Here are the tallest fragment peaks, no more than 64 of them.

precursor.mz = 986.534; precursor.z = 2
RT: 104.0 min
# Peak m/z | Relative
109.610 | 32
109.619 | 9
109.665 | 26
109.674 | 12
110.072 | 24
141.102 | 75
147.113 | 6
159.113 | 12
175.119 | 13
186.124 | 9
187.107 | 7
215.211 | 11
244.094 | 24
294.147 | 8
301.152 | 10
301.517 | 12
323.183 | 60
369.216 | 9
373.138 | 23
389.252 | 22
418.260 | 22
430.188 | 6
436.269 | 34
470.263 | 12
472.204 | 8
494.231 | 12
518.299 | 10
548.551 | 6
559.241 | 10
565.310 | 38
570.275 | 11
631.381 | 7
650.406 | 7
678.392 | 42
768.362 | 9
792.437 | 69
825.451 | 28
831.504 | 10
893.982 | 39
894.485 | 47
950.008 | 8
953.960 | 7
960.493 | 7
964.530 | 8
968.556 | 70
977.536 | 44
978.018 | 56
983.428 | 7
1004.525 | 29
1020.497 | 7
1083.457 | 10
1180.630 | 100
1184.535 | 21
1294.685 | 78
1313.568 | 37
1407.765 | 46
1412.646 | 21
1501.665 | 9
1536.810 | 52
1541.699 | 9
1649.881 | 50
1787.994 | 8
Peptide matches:
- K[Carbamidomethyl]HLEINPDHSIIETLR - moderate, 75%
- [Carbamidomethyl]-KHLEINPDHSIIETLR - very weak, 15%
Same sequence; the site is what is uncertain.
Neutral mass: 1971.053 Da
Marked peaks for the leading candidate:
immonium H	110.072
y1	175.119
b2	323.183
y3	389.252
b3-H2O	418.260
b3	436.269
int. LEIN	470.263
y4	518.299
b4	565.310
y5	631.381
a5	650.406
b5	678.392
b6	792.437
y14++	825.451
y7	831.504
y15++	893.982
y15++ 13C	894.485
y8	968.556
precursor-H2O++	977.536
precursor-NH3++	978.018
b8	1004.525
y10	1180.630
y11	1294.685
y12	1407.765
y13	1536.810
y14	1649.881

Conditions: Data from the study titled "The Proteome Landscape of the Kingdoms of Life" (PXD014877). Experimental condition: organism: Gallus gallus; fraction: high-pH fraction 7. Proteins were digested with trypsin. MS2 spectra: HCD, acquired on Q Exactive.